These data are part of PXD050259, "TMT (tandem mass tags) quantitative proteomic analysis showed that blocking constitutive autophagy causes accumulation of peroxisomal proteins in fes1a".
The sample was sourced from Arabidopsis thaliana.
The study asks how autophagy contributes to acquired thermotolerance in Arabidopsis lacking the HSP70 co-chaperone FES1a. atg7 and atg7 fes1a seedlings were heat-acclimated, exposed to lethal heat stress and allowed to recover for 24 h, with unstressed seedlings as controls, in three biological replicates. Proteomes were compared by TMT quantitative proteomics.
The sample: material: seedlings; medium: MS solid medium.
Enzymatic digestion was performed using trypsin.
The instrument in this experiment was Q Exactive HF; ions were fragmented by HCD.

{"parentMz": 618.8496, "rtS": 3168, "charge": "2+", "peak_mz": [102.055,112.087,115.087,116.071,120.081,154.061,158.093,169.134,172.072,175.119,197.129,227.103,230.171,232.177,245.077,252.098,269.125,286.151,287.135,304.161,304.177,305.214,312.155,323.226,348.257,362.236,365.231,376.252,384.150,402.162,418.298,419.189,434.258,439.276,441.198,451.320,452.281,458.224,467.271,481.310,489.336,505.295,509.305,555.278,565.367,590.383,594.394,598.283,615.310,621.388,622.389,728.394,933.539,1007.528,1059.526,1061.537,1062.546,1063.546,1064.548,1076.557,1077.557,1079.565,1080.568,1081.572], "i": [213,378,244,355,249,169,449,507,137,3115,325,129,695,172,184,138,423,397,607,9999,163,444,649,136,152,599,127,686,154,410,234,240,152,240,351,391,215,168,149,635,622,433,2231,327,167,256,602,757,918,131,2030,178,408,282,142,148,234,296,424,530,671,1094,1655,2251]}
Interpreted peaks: 102.055 = immonium E; 112.087 = immonium R-17; 120.081 = immonium F; 158.093 = y1-17; 169.134 = PV-28 internal; 175.119 = y1; 197.129 = PV internal; 245.077 = DE internal; 286.151 = y2-18; 287.135 = y2-17; 304.161 = y2; 305.214 = whole tag; 312.155 = PVD internal; 362.236 = b1; 402.162 = y3-17; 419.189 = y3; 441.198 = PVDE internal; 481.310 = a2; 509.305 = b2; 594.394 = a3; 598.283 = y5-17; 615.310 = y5; 622.389 = b3; 728.394 = y6; 933.539 = b6
Interpretation: [TMTpro]-GFIPVDER
ID confidence: high
Modified residues: a TMTpro tag on the N-terminus; Elemental formula: C50[13C]7H90N12[15N]2O16; Calculated monoisotopic mass: 1235.6835 Da; Share of listed intensity explained: 64%; Backbone bonds with an ion: 6 of 7; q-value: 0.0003; Order not shown by the fragments: P4-V5